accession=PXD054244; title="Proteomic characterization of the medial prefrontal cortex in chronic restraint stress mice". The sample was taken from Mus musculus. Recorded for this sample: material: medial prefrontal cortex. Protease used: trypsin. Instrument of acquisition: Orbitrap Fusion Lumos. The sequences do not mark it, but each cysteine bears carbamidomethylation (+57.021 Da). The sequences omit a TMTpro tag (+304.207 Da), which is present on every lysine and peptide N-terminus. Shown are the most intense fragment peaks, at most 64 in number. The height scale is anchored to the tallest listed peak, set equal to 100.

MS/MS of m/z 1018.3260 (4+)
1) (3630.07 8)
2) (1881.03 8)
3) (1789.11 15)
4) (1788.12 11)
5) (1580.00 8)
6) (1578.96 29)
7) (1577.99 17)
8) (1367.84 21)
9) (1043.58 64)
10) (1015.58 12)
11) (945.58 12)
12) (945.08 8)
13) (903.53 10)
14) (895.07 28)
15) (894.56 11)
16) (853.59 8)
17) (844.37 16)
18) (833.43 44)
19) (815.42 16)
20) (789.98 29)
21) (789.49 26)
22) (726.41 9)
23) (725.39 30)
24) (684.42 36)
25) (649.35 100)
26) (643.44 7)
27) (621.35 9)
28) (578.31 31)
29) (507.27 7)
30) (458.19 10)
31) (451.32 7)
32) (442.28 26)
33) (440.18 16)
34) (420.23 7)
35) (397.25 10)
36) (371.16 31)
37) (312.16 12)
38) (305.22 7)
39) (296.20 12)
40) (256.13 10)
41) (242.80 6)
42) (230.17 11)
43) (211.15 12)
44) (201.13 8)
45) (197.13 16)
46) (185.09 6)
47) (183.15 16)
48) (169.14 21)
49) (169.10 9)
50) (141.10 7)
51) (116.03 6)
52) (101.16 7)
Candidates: {"DSAAPSPIPASDSLSADPVVTPLPLPLKPGEPGLR": 0.90}
Formula: C171[13C]14H303N41[15N]4O56; Calculated mass: 4069.2596 Da; Mass error: +3.7 ppm; Explained intensity: 76%; Backbone bonds with an ion: 12 of 34; Species: Mus musculus; Observed mass: 4069.275 Da; Stretches of unproven order: P5-S6, P7-I8, P9-V20, P22-L23, P24-L25, P26-K28, P29-E31, P32-R35
Ions assigned: b4 649.35, b8 1043.58, b6 833.43, y10++ 684.42, int. PASD 371.16, b3 578.31, y7 725.39, y4 442.28, y12++ 789.49, int. PV-CO 169.14, y10 1367.84, y12 1577.99, int. PV 197.13, b6-H2O 815.42, int. PI-CO 183.15, y14 iso1 1789.11, y15++ iso1 945.58, int. PVV 296.20, int. PI 211.15, a8 1015.58, int. DPV 312.16, y14++ 894.56, y14 1788.12, int. PASDS 458.19, int. PVVT 397.25, int. APS 256.13, a4 621.35, int. AP 169.10, y15++ 945.08, int. SL 201.13, b2 507.27, int. AP-CO 141.10, b1 420.23, int. PS 185.09